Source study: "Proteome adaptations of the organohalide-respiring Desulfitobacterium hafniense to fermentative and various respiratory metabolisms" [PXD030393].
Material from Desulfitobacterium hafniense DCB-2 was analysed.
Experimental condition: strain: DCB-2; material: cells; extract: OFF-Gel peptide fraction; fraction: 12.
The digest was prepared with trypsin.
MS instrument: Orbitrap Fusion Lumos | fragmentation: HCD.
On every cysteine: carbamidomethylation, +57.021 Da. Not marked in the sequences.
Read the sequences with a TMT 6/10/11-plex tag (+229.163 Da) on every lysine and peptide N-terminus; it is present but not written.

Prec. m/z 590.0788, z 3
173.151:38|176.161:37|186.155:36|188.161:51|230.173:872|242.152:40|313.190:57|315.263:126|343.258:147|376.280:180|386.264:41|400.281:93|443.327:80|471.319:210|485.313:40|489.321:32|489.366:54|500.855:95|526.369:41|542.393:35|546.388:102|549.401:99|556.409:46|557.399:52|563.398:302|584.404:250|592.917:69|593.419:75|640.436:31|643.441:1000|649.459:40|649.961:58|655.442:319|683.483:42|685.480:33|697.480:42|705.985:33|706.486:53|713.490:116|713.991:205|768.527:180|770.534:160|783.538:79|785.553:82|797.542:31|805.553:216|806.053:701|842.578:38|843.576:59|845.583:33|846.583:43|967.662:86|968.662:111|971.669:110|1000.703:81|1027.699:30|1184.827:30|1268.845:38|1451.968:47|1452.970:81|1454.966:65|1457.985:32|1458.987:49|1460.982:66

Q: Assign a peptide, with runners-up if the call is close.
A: LGALAIKPGLK, very strong, 99%

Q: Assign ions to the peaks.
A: cleaved tag (230.173), int. GAL (242.152), int. GALA (313.190), a1 (315.263), b1 (343.258), y1 (376.280), b2 (400.281), a3 (443.327), b3 (471.319), y2 (489.366), y5++ (500.855), int. AIK (542.393), y3 (546.388), a4 (556.409), y6++ (557.399), b7++ (563.398), b4 (584.404), y7++ (592.917), y7++ M+1 (593.419), b9++ (640.436), y4 (643.441), y8++ (649.459), y8++ M+1 (649.961), b5 (655.442), y10++ (713.490), b6 (768.527), y5 (1000.703), y7 (1184.827)